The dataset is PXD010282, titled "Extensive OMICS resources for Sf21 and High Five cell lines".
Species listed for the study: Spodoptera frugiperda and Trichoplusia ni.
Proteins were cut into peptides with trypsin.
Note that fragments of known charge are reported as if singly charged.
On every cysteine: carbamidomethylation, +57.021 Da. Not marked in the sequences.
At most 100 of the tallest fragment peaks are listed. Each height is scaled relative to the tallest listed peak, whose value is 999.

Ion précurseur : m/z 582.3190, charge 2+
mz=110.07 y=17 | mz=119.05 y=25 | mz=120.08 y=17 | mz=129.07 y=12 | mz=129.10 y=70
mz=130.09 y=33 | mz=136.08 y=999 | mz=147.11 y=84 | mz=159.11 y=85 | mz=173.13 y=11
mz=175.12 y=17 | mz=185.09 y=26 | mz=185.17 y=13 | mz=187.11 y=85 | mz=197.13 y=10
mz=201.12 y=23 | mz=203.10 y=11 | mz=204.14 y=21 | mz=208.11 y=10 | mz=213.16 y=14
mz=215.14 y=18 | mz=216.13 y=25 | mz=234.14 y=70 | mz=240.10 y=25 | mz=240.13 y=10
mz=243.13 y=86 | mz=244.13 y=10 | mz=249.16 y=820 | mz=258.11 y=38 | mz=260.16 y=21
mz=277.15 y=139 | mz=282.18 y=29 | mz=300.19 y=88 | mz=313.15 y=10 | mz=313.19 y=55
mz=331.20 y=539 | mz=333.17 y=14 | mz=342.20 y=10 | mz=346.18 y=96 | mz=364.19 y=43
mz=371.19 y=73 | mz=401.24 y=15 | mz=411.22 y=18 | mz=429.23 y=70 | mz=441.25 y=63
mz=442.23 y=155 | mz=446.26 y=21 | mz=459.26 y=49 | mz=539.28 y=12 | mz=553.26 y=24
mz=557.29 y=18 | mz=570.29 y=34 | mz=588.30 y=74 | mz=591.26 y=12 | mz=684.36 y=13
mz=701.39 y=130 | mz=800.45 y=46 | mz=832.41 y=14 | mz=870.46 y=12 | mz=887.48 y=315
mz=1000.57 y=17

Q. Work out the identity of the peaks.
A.
147.11 → y1 +K
234.14 → y2 +S
331.20 → y3 +P
459.26 → y4 +Q
588.30 → y5 +E
701.39 → y6 +L
800.45 → y7 +V
887.48 → y8 +S
1000.57 → y9 +I
277.15 → b2 +YI
364.19 → b3 +S
129.10 → y1-H2O
130.09 → y1-NH3
216.13 → y2-H2O
313.19 → y3-H2O
441.25 → y4-H2O
442.23 → y4-NH3
570.29 → y5-H2O
684.36 → y6-NH3
870.46 → y8-NH3
346.18 → b3-H2O
249.16 → a2
159.11 → internal-SV-CO
173.13 → internal-IS-CO
185.09 → internal-PS
185.17 → internal-VL-CO
187.11 → internal-SV
201.12 → internal-IS
213.16 → internal-VL
215.14 → internal-LE-CO
240.10 → internal-EQ-H2O
243.13 → internal-LE
258.11 → internal-EQ
282.18 → internal-ISV-H2O
300.19 → internal-ISV
313.15 → internal-QPS
342.20 → internal-VLE
371.19 → internal-LEQ
429.23 → internal-SVLE
136.08 → immonium Y

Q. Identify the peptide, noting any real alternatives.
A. YISVLEQPSK (confidence 99%)

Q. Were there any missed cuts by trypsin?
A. None were missed.